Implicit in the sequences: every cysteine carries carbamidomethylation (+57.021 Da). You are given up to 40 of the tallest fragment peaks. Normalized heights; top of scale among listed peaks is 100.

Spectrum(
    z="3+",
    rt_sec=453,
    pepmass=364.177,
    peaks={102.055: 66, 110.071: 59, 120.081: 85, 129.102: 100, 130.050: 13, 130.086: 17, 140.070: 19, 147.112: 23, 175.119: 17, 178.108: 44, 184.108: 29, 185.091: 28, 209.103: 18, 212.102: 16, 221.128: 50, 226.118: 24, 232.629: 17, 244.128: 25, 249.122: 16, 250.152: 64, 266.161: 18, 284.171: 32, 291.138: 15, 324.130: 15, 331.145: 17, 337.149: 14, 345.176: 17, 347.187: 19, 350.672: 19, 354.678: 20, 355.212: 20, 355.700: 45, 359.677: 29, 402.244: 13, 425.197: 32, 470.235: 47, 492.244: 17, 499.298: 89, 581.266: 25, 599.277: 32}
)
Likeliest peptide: DKTFEDAHK, 99%
Elemental formula: C47H71N13O17 | Calculated monoisotopic mass: 1089.5091 Da | Share of listed intensity explained: 54% | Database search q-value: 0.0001 | Stretches of unproven order: D1-K2
What each peak is: 129.102 is y1-H2O; 120.081 is Imm-F; 102.055 is Imm-E; 110.071 is Imm-H; 470.235 is y4; 178.108 is y3++; 599.277 is y5; 284.171 is y2; 581.266 is y5-H2O; 244.128 is b2; 226.118 is b2-H2O; 147.112 is y1; 355.212 is y3; 266.161 is y2-H2O; 345.176 is b3; 492.244 is b4; 130.086 is y1-NH3; 324.130 is int. DAH; 291.138 is y5-H2O++

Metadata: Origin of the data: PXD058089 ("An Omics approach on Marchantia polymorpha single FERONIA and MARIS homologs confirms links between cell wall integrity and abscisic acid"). Sample organism: Marchantia polymorpha. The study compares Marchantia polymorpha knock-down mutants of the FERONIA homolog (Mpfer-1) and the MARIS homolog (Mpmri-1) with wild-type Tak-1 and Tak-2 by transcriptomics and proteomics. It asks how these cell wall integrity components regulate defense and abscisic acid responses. Experimental condition: run type: fraction series; material: thallus with rhizoids; pooled conditions: Tak-1, Tak-2, Mpfer-1, Mpmri-1; extract: strong cation exchange fractionation; fraction: SCX fraction 7. Proteolytic enzyme: trypsin. MS/MS on Q Exactive Plus, fragmentation by HCD.